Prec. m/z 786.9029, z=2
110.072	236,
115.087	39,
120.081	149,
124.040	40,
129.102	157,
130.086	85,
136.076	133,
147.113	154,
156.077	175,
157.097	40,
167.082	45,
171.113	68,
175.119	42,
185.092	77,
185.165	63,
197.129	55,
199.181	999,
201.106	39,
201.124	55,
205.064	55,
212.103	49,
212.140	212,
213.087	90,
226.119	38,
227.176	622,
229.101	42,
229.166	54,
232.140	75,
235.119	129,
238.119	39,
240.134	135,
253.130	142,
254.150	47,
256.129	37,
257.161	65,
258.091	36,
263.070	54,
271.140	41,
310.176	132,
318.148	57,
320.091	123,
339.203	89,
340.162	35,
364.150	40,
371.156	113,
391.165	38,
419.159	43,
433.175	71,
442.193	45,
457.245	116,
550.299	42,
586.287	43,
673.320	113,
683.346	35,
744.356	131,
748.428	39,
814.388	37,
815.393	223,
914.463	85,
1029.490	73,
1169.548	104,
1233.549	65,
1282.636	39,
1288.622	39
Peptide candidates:
1. IIIGM(ox)DVAASEFYK (confident)
Modified residues: oxidation on M5 | Calculated monoisotopic mass: 1571.7905 Da | Cleavages seen: 11 of 13 | Residues the ladder does not order: G4-M5
Fragment ions: 147.11 y1; 310.18 y2; 457.25 y3; 586.29 y4; 673.32 y5; 744.36 y6; 815.39 y7; 914.46 y8; 1029.49 y9; 1233.55 y11; 227.18 b2; 129.10 y1-H2O; 130.09 y1-NH3; 1169.55 y11-CH4SO; 1282.64 y12-CH4SO; 199.18 a2; 171.11 int. IG; 205.06 int. GM(ox); 263.07 int. M(ox)D; 318.15 int. IGM(ox); 320.09 int. GM(ox)D; 364.15 int. SEF; 419.16 int. GM(ox)DV; 433.18 int. IGM(ox)D; 120.08 imm. F; 136.08 imm. Y

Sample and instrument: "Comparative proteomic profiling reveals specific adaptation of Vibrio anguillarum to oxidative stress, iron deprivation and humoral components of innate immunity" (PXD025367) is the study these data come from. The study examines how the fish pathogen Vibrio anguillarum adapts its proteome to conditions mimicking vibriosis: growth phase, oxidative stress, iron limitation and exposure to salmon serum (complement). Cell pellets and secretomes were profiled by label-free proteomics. Sample conditions: organism: Vibrio anguillarum. Peptides were produced with trypsin as the protease. Fragmentation: HCD; instrument: Q Exactive.